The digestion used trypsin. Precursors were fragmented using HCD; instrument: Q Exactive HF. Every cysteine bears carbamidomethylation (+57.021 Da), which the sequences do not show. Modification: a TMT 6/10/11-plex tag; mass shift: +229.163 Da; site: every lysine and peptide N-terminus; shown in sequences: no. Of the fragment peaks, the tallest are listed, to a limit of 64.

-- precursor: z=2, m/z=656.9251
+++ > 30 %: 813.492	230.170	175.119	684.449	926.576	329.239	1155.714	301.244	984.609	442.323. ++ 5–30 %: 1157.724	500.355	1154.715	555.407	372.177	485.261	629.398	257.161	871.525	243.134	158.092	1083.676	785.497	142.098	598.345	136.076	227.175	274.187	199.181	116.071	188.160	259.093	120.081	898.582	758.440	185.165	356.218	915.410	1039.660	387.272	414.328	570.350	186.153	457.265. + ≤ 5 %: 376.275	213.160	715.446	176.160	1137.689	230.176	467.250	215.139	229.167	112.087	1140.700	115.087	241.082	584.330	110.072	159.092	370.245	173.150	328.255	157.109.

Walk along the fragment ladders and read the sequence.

The precursor is at m/z 656.9251, its charge is 2+, and its neutral mass is 1311.836 Da.

y ladder, read from the C-terminal end, beginning with water plus a proton (19.018):
y1 175.119: +156.101 = R
y2 274.187: +99.068 = V
y3 387.272: +113.085 = L/I
y4 500.355: +113.083 = L/I
y5 629.398: +129.043 = E
y6 758.440: +129.042 = E
y7 871.525: +113.085 = L/I
y8 984.609: +113.084 = L/I
Gap from the last y ion to MH+: 328.23 = V with the terminal +229.16

b series read N-terminus first; origin at a proton (1.007):
b1 329.239: +328.232 = V with the terminal +229.16
b2 442.323: +113.084 = L/I
b3 555.407: +113.084 = L/I
b4 684.449: +129.042 = E
b5 813.492: +129.043 = E
b6 926.576: +113.084 = L/I
b7 1039.660: +113.084 = L/I
Gap from the last b ion to MH+ - H2O: 255.17 = a mass that would fit R + V

VILEELIVR, calculated mass 1311.833 Da, is the peptide that was matched. The steps do not tell L from I, so the letters chosen there are not shown by the ladders.

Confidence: almost certain, 99%
Fragment matches: 813.492 is b5, 230.170 is tag ion, 175.119 is y1, 684.449 is b4, 926.576 is b6, 329.239 is b1, 301.244 is a1, 984.609 is y8, 442.323 is b2, 500.355 is y4, 555.407 is b3, 372.177 is internal LEE, 485.261 is internal ILEE, 629.398 is y5, 257.161 is y2-NH3, 871.525 is y7, 243.134 is internal LE, 158.092 is y1-NH3, 785.497 is a5, 227.175 is internal IL, 274.187 is y2, 199.181 is internal IL-CO, 259.093 is internal EE, 898.582 is a6, 758.440 is y6, 185.165 is internal IV-CO, 356.218 is internal ILE, 1039.660 is b7, 387.272 is y3, 414.328 is a2, 213.160 is internal IV, 215.139 is internal LE-CO, 112.087 is Imm-R-NH3, 241.082 is internal EE-H2O, 370.245 is y3-NH3, 157.109 is y1-H2O